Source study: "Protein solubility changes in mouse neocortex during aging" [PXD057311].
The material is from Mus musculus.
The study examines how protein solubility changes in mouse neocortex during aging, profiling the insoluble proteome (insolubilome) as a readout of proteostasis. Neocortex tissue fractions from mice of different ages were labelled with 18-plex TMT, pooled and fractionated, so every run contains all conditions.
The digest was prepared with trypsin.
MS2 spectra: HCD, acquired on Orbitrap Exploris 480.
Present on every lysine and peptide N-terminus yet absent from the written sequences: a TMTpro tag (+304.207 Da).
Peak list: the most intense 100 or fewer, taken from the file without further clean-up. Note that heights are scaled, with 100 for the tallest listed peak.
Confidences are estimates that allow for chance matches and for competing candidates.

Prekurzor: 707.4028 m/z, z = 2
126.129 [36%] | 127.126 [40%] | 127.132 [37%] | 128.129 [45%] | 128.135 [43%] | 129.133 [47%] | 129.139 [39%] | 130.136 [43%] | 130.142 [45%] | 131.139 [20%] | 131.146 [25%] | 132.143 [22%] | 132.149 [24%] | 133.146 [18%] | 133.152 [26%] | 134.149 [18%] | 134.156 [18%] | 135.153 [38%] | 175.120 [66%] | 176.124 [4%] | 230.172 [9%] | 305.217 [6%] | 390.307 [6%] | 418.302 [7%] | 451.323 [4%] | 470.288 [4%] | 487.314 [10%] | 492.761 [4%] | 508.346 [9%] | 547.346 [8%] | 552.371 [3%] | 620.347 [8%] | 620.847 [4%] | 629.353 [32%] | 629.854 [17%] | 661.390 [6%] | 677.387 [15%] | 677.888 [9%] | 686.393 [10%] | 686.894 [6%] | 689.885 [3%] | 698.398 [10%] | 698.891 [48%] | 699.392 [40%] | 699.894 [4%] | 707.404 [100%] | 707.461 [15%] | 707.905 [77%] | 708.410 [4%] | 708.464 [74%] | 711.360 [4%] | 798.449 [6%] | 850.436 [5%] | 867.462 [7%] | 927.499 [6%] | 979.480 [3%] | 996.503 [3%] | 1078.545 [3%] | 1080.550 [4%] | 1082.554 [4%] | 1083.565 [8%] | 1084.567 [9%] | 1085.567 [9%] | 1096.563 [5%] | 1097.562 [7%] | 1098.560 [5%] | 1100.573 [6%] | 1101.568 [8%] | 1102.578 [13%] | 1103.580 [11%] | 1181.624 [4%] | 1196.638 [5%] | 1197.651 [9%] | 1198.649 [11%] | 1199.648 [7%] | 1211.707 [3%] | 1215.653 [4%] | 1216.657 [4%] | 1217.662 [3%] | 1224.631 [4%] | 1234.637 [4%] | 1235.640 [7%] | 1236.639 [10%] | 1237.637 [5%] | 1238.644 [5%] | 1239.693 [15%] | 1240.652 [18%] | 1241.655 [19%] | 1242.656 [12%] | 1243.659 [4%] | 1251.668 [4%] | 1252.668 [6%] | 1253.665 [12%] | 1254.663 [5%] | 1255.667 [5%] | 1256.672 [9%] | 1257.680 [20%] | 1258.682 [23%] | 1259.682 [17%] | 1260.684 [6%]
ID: IENHEGVRR, 99%
Matched intensity: 66%; Bond coverage: 7 of 8; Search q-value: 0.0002; Species: Mus musculus; Precursor neutral mass: 1412.791 Da
Peak assignments:
  175.120 y1
  487.314 y4
  867.462 y7
  996.503 y8
  418.302 b1
  547.346 b2
  661.390 b3
  798.449 b4
  927.499 b5
  492.761 b6 2+
  1239.693 b8
  620.347 b8 2+
  470.288 y4-NH3
  850.436 y7-NH3
  979.480 y8-NH3
  390.307 a1
  698.398 precursor-H2O 2+
  698.891 precursor-NH3 2+
  707.404 precursor 2+
  305.217 tag ion
  126.129 reporter ion
  127.126 reporter ion
  127.132 reporter ion
  128.129 reporter ion
  128.135 reporter ion
  129.133 reporter ion
  129.139 reporter ion
  130.136 reporter ion
  130.142 reporter ion
  131.139 reporter ion
  131.146 reporter ion
  132.143 reporter ion
  132.149 reporter ion
  133.146 reporter ion
  133.152 reporter ion
  134.149 reporter ion
  134.156 reporter ion
  135.153 reporter ion
  176.124 y1 M+1
  620.847 b8 2+ M+1
  699.392 precursor-NH3 2+ M+1
  699.894 precursor-NH3 2+ M+2
  707.905 precursor 2+ M+1
  708.410 precursor 2+ M+2